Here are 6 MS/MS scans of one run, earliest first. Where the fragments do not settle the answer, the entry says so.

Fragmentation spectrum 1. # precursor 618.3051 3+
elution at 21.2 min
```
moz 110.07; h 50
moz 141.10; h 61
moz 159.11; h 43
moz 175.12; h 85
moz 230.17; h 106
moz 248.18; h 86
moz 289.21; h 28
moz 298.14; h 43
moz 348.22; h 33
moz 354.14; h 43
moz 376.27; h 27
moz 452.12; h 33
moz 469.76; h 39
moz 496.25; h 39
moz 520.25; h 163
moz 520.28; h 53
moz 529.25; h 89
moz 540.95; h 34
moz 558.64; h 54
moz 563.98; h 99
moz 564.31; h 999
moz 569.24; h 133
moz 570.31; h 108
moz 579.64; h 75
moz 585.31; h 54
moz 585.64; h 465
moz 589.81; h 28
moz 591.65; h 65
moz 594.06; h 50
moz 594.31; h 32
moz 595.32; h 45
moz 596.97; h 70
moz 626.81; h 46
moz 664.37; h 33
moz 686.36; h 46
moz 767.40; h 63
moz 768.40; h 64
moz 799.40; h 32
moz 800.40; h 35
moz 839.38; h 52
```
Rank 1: (tmt)-SLM(ox)GNS(ph)NEYK(tmt)R
Conf.: 80%
Competing matches: (tmt)-S(ph)LM(ox)GNSNEYK(tmt)R (10%)
The peaks do not settle the modification site.
Source protein: Multiple C2 and transmembrane domain-containing protein 2 isoform X1 (mctp2b, A0AC58G3D3)
Protein positions: 313-323
Organism: Danio rerio
Peak identities (first sequence):
```
moz 110.07; h 50; id ?
moz 141.10; h 61; id ?
moz 159.11; h 43; id ?
moz 175.12; h 85; id y1
moz 230.17; h 106; id tag ion
moz 248.18; h 86; id ?
moz 289.21; h 28; id a1
moz 298.14; h 43; id ?
moz 348.22; h 33; id y3 2+
moz 354.14; h 43; id ?
moz 376.27; h 27; id ?
moz 452.12; h 33; id ?
moz 469.76; h 39; id y5 2+
moz 496.25; h 39; id ?
moz 520.25; h 163; id ?
moz 520.28; h 53; id ?
moz 529.25; h 89; id ?
moz 540.95; h 34; id ?
moz 558.64; h 54; id ?
moz 563.98; h 99; id ?
moz 564.31; h 999; id ?
moz 569.24; h 133; id ?
moz 570.31; h 108; id ?
moz 579.64; h 75; id ?
moz 585.31; h 54; id ?
moz 585.64; h 465; id prec-H3PO4 3+
moz 589.81; h 28; id y8-H3PO4 2+
moz 591.65; h 65; id ?
moz 594.06; h 50; id ?
moz 594.31; h 32; id ?
moz 595.32; h 45; id ?
moz 596.97; h 70; id prec-CH4SO 3+
moz 626.81; h 46; id ?
moz 664.37; h 33; id ?
moz 686.36; h 46; id ?
moz 767.40; h 63; id ?
moz 768.40; h 64; id ?
moz 799.40; h 32; id ?
moz 800.40; h 35; id ?
moz 839.38; h 52; id ?
```

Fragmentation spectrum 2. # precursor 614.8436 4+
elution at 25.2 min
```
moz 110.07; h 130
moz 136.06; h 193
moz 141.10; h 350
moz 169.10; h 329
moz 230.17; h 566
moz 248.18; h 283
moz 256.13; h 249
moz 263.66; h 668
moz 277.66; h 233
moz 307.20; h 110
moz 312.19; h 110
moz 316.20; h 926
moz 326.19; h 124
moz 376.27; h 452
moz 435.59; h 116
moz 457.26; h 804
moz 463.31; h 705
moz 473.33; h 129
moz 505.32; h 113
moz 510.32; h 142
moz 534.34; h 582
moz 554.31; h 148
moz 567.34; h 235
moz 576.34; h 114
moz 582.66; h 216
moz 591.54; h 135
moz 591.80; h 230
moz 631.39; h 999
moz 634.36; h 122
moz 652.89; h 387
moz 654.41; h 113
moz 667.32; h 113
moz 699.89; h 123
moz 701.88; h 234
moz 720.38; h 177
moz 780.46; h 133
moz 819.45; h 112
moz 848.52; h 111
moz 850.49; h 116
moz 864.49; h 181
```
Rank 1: (tmt)-SAS(ph)PPPAQK(tmt)PASPAPASK(tmt)
Conf.: 90%
Competing matches: (tmt)-S(ph)ASPPPAQK(tmt)PASPAPASK(tmt) (5%)
The peaks do not settle the modification site.
Formula: C98[13C]12H182N24[15N]3O33P
Precursor error: +0.3 ppm
Bond coverage: 5 of 17
Source protein: Ribosome-binding protein 1a (rrbp1a, B8A4D7)
Protein positions: 215-232
Organism: Danio rerio
Peak identities (first sequence):
```
moz 110.07; h 130; id ?
moz 136.06; h 193; id ?
moz 141.10; h 350; id int. PA-CO
moz 169.10; h 329; id int. PA
moz 230.17; h 566; id tag ion
moz 248.18; h 283; id ?
moz 256.13; h 249; id int. PAS
moz 263.66; h 668; id ?
moz 277.66; h 233; id ?
moz 307.20; h 110; id y4-H2O 2+
moz 312.19; h 110; id ?
moz 316.20; h 926; id y4 2+
moz 326.19; h 124; id ?
moz 376.27; h 452; id y1
moz 435.59; h 116; id ?
moz 457.26; h 804; id b3-H3PO4
moz 463.31; h 705; id y2
moz 473.33; h 129; id ?
moz 505.32; h 113; id ?
moz 510.32; h 142; id ?
moz 534.34; h 582; id y3
moz 554.31; h 148; id b4-H3PO4
moz 567.34; h 235; id ?
moz 576.34; h 114; id ?
moz 582.66; h 216; id ?
moz 591.54; h 135; id ?
moz 591.80; h 230; id ?
moz 631.39; h 999; id y4
moz 634.36; h 122; id ?
moz 652.89; h 387; id b9-H3PO4 2+
moz 654.41; h 113; id int. PAQK(tmt)
moz 667.32; h 113; id ?
moz 699.89; h 123; id ?
moz 701.88; h 234; id b9 2+
moz 720.38; h 177; id ?
moz 780.46; h 133; id ?
moz 819.45; h 112; id b7-H3PO4
moz 848.52; h 111; id int. PPPAQK(tmt)
moz 850.49; h 116; id ?
moz 864.49; h 181; id b14-H3PO4 2+
```

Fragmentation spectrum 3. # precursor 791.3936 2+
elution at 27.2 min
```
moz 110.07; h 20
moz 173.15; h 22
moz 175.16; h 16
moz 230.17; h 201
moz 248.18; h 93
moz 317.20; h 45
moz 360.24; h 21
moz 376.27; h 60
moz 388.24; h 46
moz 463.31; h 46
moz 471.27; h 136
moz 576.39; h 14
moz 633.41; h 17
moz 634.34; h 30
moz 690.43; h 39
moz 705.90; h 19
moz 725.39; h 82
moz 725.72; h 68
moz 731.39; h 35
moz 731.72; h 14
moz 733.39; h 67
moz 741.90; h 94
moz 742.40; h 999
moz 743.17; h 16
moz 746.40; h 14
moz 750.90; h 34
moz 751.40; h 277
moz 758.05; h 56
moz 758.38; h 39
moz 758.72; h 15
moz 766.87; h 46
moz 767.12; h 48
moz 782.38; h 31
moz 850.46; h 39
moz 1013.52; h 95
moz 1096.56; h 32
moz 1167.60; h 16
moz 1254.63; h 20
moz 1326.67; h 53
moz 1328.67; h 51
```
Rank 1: (tmt)-SAT(ph)YC(cam)GGLSK(tmt)
Conf.: 99%
Formula: C59[13C]8H111N14[15N]2O23PS
Precursor error: +3.2 ppm
Bond coverage: 9 of 9
Source protein: Rhophilin-2 (rhpn2, Q6TNR1)
Protein positions: 605-614
Organism: Danio rerio
Peak identities:
```
moz 110.07; h 20; id ?
moz 173.15; h 22; id ?
moz 175.16; h 16; id ?
moz 230.17; h 201; id tag ion
moz 248.18; h 93; id ?
moz 317.20; h 45; id b1
moz 360.24; h 21; id a2
moz 376.27; h 60; id y1
moz 388.24; h 46; id b2
moz 463.31; h 46; id y2
moz 471.27; h 136; id b3-H3PO4
moz 576.39; h 14; id y3
moz 633.41; h 17; id y4
moz 634.34; h 30; id b4-H3PO4
moz 690.43; h 39; id y5
moz 705.90; h 19; id ?
moz 725.39; h 82; id ?
moz 725.72; h 68; id ?
moz 731.39; h 35; id ?
moz 731.72; h 14; id ?
moz 733.39; h 67; id ?
moz 741.90; h 94; id ?
moz 742.40; h 999; id prec-H3PO4 2+
moz 743.17; h 16; id ?
moz 746.40; h 14; id ?
moz 750.90; h 34; id ?
moz 751.40; h 277; id ?
moz 758.05; h 56; id ?
moz 758.38; h 39; id ?
moz 758.72; h 15; id ?
moz 766.87; h 46; id ?
moz 767.12; h 48; id ?
moz 782.38; h 31; id prec-H2O 2+
moz 850.46; h 39; id y6
moz 1013.52; h 95; id y7
moz 1096.56; h 32; id y8-H3PO4
moz 1167.60; h 16; id y9-H3PO4
moz 1254.63; h 20; id ?
moz 1326.67; h 53; id ?
moz 1328.67; h 51; id ?
```

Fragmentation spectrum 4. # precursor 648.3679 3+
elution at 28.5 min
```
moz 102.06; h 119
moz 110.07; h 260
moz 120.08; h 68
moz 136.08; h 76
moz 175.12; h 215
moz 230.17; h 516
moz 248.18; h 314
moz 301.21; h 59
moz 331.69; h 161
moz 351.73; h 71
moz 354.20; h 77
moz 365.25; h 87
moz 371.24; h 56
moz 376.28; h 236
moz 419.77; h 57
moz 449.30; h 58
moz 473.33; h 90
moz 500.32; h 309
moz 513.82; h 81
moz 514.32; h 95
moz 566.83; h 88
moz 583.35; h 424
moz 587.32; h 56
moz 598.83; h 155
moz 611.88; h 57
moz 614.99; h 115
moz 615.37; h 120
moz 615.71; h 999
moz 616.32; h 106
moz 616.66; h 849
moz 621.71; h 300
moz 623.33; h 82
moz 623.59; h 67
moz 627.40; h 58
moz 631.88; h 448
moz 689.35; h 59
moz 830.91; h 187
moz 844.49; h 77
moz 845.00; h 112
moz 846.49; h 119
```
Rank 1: (tmt)-AAQAAK(tmt)PPS(ph)PPTLR
Conf.: 90%
Formula: C78[13C]8H146N21[15N]2O25P
Precursor error: +0.6 ppm
Bond coverage: 4 of 13
Source protein: Centrosomal protein of 162 kDa (cep162, E7F5E1)
Protein positions: 477-490
Organism: Danio rerio
Peak identities:
```
moz 102.06; h 119; id ?
moz 110.07; h 260; id ?
moz 120.08; h 68; id ?
moz 136.08; h 76; id ?
moz 175.12; h 215; id y1
moz 230.17; h 516; id tag ion
moz 248.18; h 314; id ?
moz 301.21; h 59; id b1
moz 331.69; h 161; id ?
moz 351.73; h 71; id ?
moz 354.20; h 77; id ?
moz 365.25; h 87; id ?
moz 371.24; h 56; id y3-H2O
moz 376.28; h 236; id ?
moz 419.77; h 57; id ?
moz 449.30; h 58; id ?
moz 473.33; h 90; id ?
moz 500.32; h 309; id b6 2+
moz 513.82; h 81; id ?
moz 514.32; h 95; id ?
moz 566.83; h 88; id ?
moz 583.35; h 424; id y5
moz 587.32; h 56; id ?
moz 598.83; h 155; id ?
moz 611.88; h 57; id ?
moz 614.99; h 115; id ?
moz 615.37; h 120; id ?
moz 615.71; h 999; id prec-H3PO4 3+
moz 616.32; h 106; id ?
moz 616.66; h 849; id ?
moz 621.71; h 300; id ?
moz 623.33; h 82; id ?
moz 623.59; h 67; id ?
moz 627.40; h 58; id ?
moz 631.88; h 448; id b9-H3PO4 2+
moz 689.35; h 59; id ?
moz 830.91; h 187; id ?
moz 844.49; h 77; id ?
moz 845.00; h 112; id ?
moz 846.49; h 119; id y8-H3PO4
```

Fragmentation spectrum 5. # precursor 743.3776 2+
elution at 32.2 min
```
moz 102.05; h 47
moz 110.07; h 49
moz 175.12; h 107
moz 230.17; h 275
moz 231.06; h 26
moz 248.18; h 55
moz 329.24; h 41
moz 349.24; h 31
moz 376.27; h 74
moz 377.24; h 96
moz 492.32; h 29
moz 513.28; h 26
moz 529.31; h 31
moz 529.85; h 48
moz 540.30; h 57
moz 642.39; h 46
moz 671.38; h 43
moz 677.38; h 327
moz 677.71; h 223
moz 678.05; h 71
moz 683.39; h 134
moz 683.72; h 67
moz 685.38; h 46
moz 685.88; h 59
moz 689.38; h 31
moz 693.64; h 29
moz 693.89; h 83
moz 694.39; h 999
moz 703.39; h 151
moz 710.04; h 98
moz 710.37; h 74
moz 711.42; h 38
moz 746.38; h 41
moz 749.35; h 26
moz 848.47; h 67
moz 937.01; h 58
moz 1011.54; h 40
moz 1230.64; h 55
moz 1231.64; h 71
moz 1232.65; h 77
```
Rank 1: (tmt)-FYHS(ph)LGPVTR
Conf.: 99%
Formula: C63[13C]4H102N16[15N]O19P
Precursor error: +1.8 ppm
Bond coverage: 5 of 9
Source protein: Ras-specific guanine nucleotide-releasing factor RalGPS2 (ralgps2, A0A8M1PH81)
Protein positions: 430-439
Organism: Danio rerio
Peak identities:
```
moz 102.05; h 47; id ?
moz 110.07; h 49; id imm. H
moz 175.12; h 107; id y1
moz 230.17; h 275; id tag ion
moz 231.06; h 26; id ?
moz 248.18; h 55; id ?
moz 329.24; h 41; id ?
moz 349.24; h 31; id a1
moz 376.27; h 74; id ?
moz 377.24; h 96; id b1
moz 492.32; h 29; id ?
moz 513.28; h 26; id ?
moz 529.31; h 31; id y5
moz 529.85; h 48; id ?
moz 540.30; h 57; id b2
moz 642.39; h 46; id y6
moz 671.38; h 43; id ?
moz 677.38; h 327; id ?
moz 677.71; h 223; id ?
moz 678.05; h 71; id ?
moz 683.39; h 134; id ?
moz 683.72; h 67; id ?
moz 685.38; h 46; id ?
moz 685.88; h 59; id ?
moz 689.38; h 31; id ?
moz 693.64; h 29; id ?
moz 693.89; h 83; id ?
moz 694.39; h 999; id prec-H3PO4 2+
moz 703.39; h 151; id ?
moz 710.04; h 98; id ?
moz 710.37; h 74; id ?
moz 711.42; h 38; id y7-H3PO4
moz 746.38; h 41; id b4-H3PO4
moz 749.35; h 26; id ?
moz 848.47; h 67; id y8-H3PO4
moz 937.01; h 58; id ?
moz 1011.54; h 40; id y9-H3PO4
moz 1230.64; h 55; id ?
moz 1231.64; h 71; id ?
moz 1232.65; h 77; id ?
```

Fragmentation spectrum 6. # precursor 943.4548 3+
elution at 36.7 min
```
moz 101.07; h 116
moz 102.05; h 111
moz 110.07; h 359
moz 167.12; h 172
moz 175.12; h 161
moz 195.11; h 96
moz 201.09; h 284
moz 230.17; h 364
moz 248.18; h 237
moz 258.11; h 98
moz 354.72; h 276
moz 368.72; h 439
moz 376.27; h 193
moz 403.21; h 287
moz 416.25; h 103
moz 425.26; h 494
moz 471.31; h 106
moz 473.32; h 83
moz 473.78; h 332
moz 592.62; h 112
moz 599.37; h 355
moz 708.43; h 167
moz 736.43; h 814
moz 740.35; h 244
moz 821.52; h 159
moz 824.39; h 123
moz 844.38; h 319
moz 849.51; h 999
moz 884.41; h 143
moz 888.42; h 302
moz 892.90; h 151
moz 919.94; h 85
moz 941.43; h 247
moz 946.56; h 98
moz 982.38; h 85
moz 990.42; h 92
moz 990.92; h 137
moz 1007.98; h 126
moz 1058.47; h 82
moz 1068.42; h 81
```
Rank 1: (tmt)-LQQHLPPPPQGSYSSPPSMS(ph)PMR
Conf.: 70%
Competing matches: (tmt)-LQQHLPPPPQGSYSSPPS(ph)MSPMR (20%)
The peaks do not settle the modification site.
Source protein: Chromodomain-helicase-DNA-binding protein 7 (chd7, F1QGL1)
Protein positions: 408-430
Organism: Danio rerio
Peak identities (first sequence):
```
moz 101.07; h 116; id imm. Q
moz 102.05; h 111; id ?
moz 110.07; h 359; id imm. H
moz 167.12; h 172; id int. PP-CO
moz 175.12; h 161; id y1
moz 195.11; h 96; id int. PP
moz 201.09; h 284; id ?
moz 230.17; h 364; id tag ion
moz 248.18; h 237; id ?
moz 258.11; h 98; id ?
moz 354.72; h 276; id ?
moz 368.72; h 439; id b4 2+
moz 376.27; h 193; id ?
moz 403.21; h 287; id y3
moz 416.25; h 103; id b5-H2O 2+
moz 425.26; h 494; id b5 2+
moz 471.31; h 106; id b2
moz 473.32; h 83; id ?
moz 473.78; h 332; id b6 2+
moz 592.62; h 112; id ?
moz 599.37; h 355; id b3
moz 708.43; h 167; id a4
moz 736.43; h 814; id b4
moz 740.35; h 244; id ?
moz 821.52; h 159; id a5
moz 824.39; h 123; id ?
moz 844.38; h 319; id y16-H3PO4 2+
moz 849.51; h 999; id b5
moz 884.41; h 143; id y8-H3PO4
moz 888.42; h 302; id ?
moz 892.90; h 151; id y17-H3PO4 2+
moz 919.94; h 85; id ?
moz 941.43; h 247; id y18-H3PO4 2+
moz 946.56; h 98; id b6
moz 982.38; h 85; id y8
moz 990.42; h 92; id y18 2+
moz 990.92; h 137; id y18 2+ isotope
moz 1007.98; h 126; id ?
moz 1058.47; h 82; id y10-H3PO4
moz 1068.42; h 81; id ?
```

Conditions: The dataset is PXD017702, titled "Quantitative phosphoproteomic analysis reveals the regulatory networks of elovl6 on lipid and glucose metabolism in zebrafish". The sample under study is from Danio rerio. Conditions of this sample: material: liver; extract: IMAC phosphopeptide enrichment; tmt mix: wild type and elovl6 knockout livers. For digestion, trypsin was used. Instrument: Q Exactive Plus; fragmentation: HCD.